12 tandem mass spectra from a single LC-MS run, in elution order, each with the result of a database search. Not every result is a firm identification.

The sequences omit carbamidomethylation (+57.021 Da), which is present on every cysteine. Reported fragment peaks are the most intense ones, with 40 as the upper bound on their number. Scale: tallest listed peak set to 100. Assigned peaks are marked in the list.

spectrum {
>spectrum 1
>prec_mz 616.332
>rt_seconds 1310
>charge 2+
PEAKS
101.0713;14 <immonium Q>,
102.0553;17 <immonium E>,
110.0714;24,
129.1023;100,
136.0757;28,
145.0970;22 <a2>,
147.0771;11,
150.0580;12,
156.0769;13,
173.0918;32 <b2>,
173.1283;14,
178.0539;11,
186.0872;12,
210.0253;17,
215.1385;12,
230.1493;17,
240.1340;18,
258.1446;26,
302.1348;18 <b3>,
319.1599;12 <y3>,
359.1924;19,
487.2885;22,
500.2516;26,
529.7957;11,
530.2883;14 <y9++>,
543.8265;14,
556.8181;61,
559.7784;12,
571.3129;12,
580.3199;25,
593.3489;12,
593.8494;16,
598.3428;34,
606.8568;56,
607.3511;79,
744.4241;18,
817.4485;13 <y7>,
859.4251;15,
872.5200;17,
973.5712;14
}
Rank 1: TAEIEKIQKGD
Confidence: very low, 30%

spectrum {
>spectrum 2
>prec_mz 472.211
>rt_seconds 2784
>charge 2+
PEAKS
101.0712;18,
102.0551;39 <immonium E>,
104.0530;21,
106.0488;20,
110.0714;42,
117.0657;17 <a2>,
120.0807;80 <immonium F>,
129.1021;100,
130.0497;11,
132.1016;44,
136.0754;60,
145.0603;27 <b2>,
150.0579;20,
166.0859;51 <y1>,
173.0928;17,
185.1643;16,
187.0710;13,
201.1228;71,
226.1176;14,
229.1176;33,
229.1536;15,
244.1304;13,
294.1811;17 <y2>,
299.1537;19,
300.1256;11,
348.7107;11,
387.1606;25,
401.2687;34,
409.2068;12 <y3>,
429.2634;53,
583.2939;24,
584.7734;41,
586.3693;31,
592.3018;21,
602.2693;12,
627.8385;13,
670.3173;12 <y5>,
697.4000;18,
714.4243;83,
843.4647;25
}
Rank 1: SGENFDKF
Confidence: fairly high, 90%
PTMs: none | Monoisotopic mass: 942.4083 Da | Organism: Homo sapiens

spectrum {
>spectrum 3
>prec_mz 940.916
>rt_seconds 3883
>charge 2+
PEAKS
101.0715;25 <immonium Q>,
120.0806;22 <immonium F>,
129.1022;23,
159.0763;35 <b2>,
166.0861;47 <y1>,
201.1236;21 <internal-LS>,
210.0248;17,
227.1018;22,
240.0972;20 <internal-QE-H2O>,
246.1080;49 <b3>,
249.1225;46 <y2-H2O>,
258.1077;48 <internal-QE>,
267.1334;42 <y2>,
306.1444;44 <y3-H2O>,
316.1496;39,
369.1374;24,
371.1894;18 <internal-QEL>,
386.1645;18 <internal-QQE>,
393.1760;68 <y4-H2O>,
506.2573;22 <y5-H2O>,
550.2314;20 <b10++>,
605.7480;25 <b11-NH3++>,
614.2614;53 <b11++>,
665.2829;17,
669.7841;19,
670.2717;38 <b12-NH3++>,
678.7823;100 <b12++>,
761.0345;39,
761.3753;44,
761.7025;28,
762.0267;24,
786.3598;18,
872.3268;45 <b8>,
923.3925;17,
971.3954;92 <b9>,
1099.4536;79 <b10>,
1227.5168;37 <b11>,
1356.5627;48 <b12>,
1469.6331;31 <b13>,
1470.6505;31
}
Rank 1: TGSNCSHQVQQELSGTF picked at isotope +1
Confidence: high, 99%
PTMs: only the fixed ones | Monoisotopic mass: 1878.8166 Da | Organism: Homo sapiens

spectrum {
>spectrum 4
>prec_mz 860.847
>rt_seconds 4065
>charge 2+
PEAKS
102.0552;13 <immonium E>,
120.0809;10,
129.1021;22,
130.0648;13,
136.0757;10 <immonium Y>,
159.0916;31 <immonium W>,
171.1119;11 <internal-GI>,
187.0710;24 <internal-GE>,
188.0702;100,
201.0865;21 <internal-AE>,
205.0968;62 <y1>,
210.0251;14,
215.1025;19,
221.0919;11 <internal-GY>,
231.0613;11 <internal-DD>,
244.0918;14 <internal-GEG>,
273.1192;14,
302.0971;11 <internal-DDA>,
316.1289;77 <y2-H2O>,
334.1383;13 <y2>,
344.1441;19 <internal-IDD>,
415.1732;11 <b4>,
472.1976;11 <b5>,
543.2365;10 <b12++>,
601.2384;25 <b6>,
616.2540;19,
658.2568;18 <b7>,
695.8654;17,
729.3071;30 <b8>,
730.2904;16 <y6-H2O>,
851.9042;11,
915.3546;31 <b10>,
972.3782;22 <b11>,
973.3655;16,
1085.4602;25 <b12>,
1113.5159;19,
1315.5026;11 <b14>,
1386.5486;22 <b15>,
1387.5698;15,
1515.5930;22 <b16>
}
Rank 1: GHGYGEGAGEGIDDAEW picked at isotope +1
Confidence: high, 99%
PTMs: none | Monoisotopic mass: 1718.6809 Da | Organism: Homo sapiens

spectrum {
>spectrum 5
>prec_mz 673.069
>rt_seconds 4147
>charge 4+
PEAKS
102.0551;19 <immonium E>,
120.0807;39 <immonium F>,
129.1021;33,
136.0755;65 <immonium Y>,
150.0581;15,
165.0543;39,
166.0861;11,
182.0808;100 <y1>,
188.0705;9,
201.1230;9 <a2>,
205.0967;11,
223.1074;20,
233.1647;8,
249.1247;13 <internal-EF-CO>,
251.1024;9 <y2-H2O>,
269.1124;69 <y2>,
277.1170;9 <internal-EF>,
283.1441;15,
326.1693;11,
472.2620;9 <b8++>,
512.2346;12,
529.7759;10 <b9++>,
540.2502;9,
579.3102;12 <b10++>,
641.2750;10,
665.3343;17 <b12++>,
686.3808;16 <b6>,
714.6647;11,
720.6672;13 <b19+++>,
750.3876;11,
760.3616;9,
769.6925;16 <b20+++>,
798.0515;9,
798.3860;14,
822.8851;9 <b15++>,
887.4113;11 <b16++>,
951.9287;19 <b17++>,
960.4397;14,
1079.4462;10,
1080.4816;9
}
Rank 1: VERSTLKEDVGDEGEEEKEFISY picked at isotope +1
Confidence: high, 99%
PTMs: none | Monoisotopic mass: 2687.2450 Da | Organism: Homo sapiens

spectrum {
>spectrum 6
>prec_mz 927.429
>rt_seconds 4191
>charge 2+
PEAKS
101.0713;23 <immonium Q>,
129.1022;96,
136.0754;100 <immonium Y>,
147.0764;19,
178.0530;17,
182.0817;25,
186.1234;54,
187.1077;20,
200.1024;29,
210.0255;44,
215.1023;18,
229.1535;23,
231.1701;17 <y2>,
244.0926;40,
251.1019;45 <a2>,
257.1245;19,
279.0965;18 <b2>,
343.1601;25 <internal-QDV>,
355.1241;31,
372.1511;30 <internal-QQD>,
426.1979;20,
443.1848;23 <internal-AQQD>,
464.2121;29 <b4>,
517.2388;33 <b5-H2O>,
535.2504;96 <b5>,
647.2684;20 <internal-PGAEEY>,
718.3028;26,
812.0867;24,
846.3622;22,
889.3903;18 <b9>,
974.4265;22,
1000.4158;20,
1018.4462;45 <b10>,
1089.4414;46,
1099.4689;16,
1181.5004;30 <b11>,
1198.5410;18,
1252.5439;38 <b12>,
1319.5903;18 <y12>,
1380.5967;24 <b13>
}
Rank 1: DYGKAPGAEEYAQQDVL
Confidence: high, 99%
PTMs: none | Monoisotopic mass: 1852.8479 Da | Organism: Homo sapiens

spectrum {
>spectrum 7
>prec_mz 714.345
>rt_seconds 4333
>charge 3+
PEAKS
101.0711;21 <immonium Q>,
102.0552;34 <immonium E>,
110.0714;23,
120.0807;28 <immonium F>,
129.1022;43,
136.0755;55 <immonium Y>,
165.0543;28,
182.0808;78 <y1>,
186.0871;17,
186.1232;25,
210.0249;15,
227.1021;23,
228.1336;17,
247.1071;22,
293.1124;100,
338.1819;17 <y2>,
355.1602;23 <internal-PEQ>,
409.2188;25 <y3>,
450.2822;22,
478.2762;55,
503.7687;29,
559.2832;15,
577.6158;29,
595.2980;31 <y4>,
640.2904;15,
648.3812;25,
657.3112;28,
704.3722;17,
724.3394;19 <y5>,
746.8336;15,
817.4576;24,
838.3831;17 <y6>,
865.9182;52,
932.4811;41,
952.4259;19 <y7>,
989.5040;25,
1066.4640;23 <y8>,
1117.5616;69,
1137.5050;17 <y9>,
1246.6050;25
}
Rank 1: VSKSVFPEQANNNEWARY picked at isotope +2
Confidence: medium, 65%
Lower-ranked matches: VSKSVFPEQ(deam)ANNNEWARY picked at isotope +1 (very low, 35%)
Deamidation and a 13C precursor both add about 1 Da.
Organism: Homo sapiens

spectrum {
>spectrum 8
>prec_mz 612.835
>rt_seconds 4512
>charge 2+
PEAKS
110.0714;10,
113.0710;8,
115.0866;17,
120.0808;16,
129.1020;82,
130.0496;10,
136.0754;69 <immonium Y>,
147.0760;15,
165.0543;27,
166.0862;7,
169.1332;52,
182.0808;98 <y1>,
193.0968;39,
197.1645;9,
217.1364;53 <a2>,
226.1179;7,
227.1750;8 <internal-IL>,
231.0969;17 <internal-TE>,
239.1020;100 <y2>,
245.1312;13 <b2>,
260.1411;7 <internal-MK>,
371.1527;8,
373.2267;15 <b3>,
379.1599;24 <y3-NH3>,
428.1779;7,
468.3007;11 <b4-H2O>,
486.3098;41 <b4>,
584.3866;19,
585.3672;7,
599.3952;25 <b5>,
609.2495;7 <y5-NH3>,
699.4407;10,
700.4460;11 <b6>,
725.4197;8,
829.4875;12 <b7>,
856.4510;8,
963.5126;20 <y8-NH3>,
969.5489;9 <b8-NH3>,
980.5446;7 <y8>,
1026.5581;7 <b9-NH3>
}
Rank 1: LMKILTER(cit)GY
Confidence: fairly high, 90%
PTMs: citrullination on R8 | Monoisotopic mass: 1223.6584 Da

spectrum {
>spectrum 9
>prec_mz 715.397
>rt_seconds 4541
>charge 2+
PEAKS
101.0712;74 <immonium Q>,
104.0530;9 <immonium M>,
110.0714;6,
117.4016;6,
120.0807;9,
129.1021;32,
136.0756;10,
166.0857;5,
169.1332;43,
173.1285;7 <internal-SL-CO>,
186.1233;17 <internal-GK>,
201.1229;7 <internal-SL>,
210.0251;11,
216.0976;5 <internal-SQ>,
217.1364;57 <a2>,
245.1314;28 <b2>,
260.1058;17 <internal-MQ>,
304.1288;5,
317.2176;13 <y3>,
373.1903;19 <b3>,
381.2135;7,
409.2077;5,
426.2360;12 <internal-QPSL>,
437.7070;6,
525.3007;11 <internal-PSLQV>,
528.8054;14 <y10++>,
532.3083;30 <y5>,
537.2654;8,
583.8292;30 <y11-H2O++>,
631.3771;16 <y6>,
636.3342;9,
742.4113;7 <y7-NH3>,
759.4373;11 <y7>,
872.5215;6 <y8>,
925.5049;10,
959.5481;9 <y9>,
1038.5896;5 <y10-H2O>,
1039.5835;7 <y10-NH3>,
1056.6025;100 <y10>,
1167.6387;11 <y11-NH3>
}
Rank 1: LMQPSLQVSQGKL picked at isotope +1
Confidence: high, 99%
PTMs: none | Monoisotopic mass: 1427.7806 Da | Organism: Homo sapiens

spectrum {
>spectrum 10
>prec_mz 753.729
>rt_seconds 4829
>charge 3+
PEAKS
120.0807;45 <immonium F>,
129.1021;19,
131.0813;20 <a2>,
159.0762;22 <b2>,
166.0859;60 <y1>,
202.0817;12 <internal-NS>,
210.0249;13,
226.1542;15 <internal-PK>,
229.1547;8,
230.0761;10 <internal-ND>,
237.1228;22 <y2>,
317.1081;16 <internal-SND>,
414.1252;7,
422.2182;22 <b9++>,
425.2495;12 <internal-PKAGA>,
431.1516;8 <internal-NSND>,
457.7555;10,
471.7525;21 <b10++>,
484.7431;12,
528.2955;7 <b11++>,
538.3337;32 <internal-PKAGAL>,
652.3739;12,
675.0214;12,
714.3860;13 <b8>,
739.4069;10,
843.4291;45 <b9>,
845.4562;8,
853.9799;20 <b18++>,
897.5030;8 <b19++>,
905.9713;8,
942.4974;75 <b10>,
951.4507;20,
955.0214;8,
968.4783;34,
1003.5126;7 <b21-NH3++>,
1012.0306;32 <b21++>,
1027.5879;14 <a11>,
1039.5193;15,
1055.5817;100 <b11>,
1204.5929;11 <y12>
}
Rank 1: SAGATRAVEVLPKAGALNSNDAF
Confidence: fairly high, 90%
PTMs: none | Monoisotopic mass: 2258.1655 Da | Organism: Homo sapiens

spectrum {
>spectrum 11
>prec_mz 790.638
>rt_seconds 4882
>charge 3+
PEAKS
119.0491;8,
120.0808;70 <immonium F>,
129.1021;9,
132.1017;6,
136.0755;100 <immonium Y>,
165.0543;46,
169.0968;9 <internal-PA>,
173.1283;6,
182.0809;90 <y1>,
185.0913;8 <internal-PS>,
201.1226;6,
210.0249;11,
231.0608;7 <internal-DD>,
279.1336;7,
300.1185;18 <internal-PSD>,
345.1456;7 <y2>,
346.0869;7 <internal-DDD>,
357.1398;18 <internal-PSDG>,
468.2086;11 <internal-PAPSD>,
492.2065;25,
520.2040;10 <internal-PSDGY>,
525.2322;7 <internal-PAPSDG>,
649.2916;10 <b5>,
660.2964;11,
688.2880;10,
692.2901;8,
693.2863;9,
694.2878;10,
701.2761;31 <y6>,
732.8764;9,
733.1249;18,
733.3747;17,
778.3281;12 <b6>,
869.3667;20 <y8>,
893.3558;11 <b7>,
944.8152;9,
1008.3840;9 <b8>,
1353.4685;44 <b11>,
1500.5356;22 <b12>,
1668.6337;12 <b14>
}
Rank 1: SRFEEEDDDDDFPAPSDGYY picked at isotope +1
Confidence: fairly high, 90%
PTMs: none | Monoisotopic mass: 2367.8928 Da | Organism: Homo sapiens

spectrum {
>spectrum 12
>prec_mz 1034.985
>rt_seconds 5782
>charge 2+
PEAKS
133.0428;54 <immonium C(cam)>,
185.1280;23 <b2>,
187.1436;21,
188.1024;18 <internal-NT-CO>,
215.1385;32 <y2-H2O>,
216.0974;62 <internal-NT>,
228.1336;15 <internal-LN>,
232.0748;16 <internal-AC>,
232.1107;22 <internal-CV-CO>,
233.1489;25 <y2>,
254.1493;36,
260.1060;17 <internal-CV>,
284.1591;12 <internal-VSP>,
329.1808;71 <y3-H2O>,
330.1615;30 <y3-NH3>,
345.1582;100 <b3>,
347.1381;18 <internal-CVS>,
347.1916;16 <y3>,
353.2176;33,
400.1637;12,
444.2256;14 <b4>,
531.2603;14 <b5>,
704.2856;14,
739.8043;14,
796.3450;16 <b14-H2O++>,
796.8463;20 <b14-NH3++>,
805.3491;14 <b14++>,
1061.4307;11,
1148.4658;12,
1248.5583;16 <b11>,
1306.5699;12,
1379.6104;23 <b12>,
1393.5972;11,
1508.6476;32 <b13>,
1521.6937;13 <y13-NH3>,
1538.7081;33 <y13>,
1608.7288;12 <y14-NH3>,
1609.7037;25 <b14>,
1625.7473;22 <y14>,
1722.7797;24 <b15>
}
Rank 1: IACVSPSDRDFMETLNTL
Confidence: high, 99%
PTMs: only the fixed ones | Monoisotopic mass: 2067.9605 Da

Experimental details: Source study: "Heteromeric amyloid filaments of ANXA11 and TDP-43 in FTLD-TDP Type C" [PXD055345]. The analysed material came from Homo sapiens. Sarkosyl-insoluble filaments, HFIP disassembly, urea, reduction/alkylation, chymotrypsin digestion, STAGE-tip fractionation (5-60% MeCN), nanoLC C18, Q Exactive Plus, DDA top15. Experimental condition: material: prefrontal cortex, sarkosyl-insoluble filament extract; clinical group: FTLD-TDP type C; extract: sarkosyl-insoluble, chymotrypsin digest; fraction: 1. Proteins were proteolysed with chymotrypsin. Data were collected with HCD fragmentation on Q Exactive Plus.